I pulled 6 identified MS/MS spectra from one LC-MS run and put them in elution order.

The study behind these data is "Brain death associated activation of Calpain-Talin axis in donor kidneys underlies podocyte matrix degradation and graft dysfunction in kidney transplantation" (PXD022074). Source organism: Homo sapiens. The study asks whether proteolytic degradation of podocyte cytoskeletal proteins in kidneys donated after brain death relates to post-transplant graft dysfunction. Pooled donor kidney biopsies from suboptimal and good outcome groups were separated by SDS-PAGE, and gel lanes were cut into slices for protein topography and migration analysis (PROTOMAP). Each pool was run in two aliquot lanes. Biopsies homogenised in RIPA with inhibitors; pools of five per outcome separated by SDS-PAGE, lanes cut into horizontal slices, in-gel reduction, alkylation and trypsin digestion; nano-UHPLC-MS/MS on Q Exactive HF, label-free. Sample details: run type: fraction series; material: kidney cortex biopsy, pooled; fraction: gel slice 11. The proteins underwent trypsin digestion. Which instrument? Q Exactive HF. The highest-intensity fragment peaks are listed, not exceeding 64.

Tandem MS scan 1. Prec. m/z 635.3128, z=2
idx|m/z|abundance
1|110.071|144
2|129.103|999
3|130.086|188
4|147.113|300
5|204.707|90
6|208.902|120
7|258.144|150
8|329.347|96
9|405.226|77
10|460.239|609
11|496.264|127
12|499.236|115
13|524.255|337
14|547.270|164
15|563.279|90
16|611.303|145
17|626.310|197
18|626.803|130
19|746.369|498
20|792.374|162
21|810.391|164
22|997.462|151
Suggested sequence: GSKGGHGAASPSEK
Est. probability: 0.90
PTMs: none; Precursor error: +0.1 ppm
Peak annotations:
m/z 129.103: y1-H2O
m/z 460.239: y4
m/z 746.369: y8
m/z 524.255: b6
m/z 147.113: y1
m/z 626.310: precursor-H2O++
m/z 130.086: y1-NH3
m/z 547.270: y5
m/z 810.391: b10
m/z 792.374: b10-H2O
m/z 997.462: y11
m/z 258.144: y2-H2O
m/z 110.071: imm H
m/z 626.803: precursor-NH3++
m/z 496.264: a6
m/z 499.236: y11++
m/z 563.279: y12++

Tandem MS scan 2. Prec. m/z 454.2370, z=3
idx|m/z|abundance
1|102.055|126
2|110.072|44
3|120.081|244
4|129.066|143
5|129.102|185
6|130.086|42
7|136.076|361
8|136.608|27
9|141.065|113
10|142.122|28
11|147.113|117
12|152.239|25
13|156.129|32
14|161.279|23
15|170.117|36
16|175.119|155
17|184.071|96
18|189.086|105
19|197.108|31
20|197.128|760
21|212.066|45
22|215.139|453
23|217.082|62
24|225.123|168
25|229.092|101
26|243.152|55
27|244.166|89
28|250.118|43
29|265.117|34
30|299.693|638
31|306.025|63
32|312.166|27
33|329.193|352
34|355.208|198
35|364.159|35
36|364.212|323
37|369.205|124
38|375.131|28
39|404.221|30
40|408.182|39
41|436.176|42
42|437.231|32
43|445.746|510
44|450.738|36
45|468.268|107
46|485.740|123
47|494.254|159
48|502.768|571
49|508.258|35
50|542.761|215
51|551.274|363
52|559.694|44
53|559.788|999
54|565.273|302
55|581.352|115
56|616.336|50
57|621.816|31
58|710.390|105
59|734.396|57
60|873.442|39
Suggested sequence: ELNNYEIRPGR
Est. probability: 0.99
PTMs: none; Precursor error: -0.3 ppm
Peak annotations:
m/z 559.788: y9++
m/z 299.693: y5++
m/z 502.768: y8++
m/z 445.746: y7++
m/z 215.139: a2
m/z 551.274: y9-NH3++
m/z 136.076: imm Y
m/z 329.193: y3
m/z 364.212: y6++
m/z 355.208: y6-H2O++
m/z 225.123: b2-H2O
m/z 494.254: y8-NH3++
m/z 175.119: y1
m/z 102.055: a1
m/z 581.352: y5-NH3
m/z 468.268: y4-NH3
m/z 710.390: y6-NH3
m/z 229.092: internal-NN
m/z 243.152: y4++
m/z 616.336: y10++
m/z 437.231: y7-NH3++
m/z 312.166: y3-NH3

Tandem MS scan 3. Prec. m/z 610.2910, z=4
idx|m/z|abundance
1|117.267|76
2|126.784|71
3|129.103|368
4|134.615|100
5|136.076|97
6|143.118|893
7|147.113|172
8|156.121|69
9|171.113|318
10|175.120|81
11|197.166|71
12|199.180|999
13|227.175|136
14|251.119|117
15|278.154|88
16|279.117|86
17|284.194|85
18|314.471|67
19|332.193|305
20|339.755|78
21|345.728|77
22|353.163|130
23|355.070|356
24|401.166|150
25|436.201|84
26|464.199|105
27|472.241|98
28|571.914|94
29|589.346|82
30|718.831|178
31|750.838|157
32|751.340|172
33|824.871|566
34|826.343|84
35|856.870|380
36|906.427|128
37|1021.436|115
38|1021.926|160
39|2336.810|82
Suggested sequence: LIGIDDVPDARGDKM[+15.9949]SQDSMMK
Est. probability: 0.85
PTMs: oxidation on M15; Precursor error: +2.5 ppm
Peak annotations:
m/z 199.180: a2
m/z 824.871: y15-CH4SO++
m/z 856.870: y15++
m/z 129.103: y1-H2O
m/z 718.831: y13-CH4SO++
m/z 147.113: y1
m/z 751.340: y13++ 13C
m/z 750.838: y13++
m/z 401.166: internal-GIDD
m/z 227.175: b2
m/z 1021.436: y18++
m/z 278.154: y2
m/z 284.194: b3
m/z 826.343: y7

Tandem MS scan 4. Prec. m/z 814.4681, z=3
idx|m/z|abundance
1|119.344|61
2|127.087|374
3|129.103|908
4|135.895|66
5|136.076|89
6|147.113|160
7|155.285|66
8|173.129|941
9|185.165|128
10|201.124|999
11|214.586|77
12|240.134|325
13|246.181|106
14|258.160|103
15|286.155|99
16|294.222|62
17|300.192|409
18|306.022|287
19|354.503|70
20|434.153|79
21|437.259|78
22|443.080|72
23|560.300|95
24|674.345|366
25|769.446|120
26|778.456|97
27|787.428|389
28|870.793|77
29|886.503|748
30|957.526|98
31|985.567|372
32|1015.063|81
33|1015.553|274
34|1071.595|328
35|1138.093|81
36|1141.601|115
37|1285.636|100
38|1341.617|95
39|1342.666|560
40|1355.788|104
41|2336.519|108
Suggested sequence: SLVLDTKDLTIEKVVINGQEVK
Est. probability: 0.99
PTMs: none; Precursor error: +1.5 ppm
Peak annotations:
m/z 201.124: b2
m/z 173.129: a2
m/z 129.103: y1-H2O
m/z 886.503: y8
m/z 300.192: b3
m/z 787.428: y7
m/z 985.567: b9
m/z 674.345: y6
m/z 1071.595: y19++
m/z 147.113: y1
m/z 769.446: b14-H2O++
m/z 246.181: y2
m/z 1355.788: y12
m/z 778.456: b14++
m/z 560.300: y5
m/z 1015.063: y18++

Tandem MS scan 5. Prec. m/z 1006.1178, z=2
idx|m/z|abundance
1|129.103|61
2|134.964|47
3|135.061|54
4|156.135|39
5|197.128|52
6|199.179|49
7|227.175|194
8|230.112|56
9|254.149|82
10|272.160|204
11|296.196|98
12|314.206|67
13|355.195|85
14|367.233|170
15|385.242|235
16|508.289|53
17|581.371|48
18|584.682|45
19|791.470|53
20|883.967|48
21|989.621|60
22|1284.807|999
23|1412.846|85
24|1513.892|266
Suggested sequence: ILSAITQPVVVVAIVGLYR
Est. probability: 0.99
PTMs: none; Precursor error: -1.5 ppm
Peak annotations:
m/z 1284.807: y12
m/z 1513.892: y14
m/z 385.242: b4
m/z 272.160: internal-LSA
m/z 227.175: b2
m/z 367.233: b4-H2O
m/z 296.196: b3-H2O
m/z 1412.846: y13
m/z 254.149: internal-LSA-H2O
m/z 314.206: b3
m/z 989.621: y9
m/z 230.112: internal-TQ
m/z 508.289: y4
m/z 791.470: y7
m/z 197.128: internal-PV
m/z 199.179: a2
m/z 581.371: b6-H2O

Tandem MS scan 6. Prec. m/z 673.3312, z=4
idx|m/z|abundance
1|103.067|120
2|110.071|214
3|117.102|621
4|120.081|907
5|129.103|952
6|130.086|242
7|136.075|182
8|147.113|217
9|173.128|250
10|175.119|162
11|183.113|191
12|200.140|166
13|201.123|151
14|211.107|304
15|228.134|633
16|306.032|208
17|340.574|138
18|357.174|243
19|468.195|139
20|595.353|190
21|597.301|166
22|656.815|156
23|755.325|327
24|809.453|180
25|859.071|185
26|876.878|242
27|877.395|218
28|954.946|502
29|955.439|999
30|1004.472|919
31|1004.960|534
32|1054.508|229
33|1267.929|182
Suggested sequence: VQEVQVVGVKDDRMGEEIC[+57.0215]AC[+57.0215]IR
Est. probability: 0.90
PTMs: carbamidomethylation on C19 and carbamidomethylation on C21; Precursor error: -1.1 ppm
Peak annotations:
m/z 955.439: y16++ 13C
m/z 1004.472: y17++
m/z 228.134: b2
m/z 954.946: y16++
m/z 755.325: y12++
m/z 211.107: b2-NH3
m/z 357.174: b3
m/z 876.878: y14++
m/z 200.140: a2
m/z 175.119: y1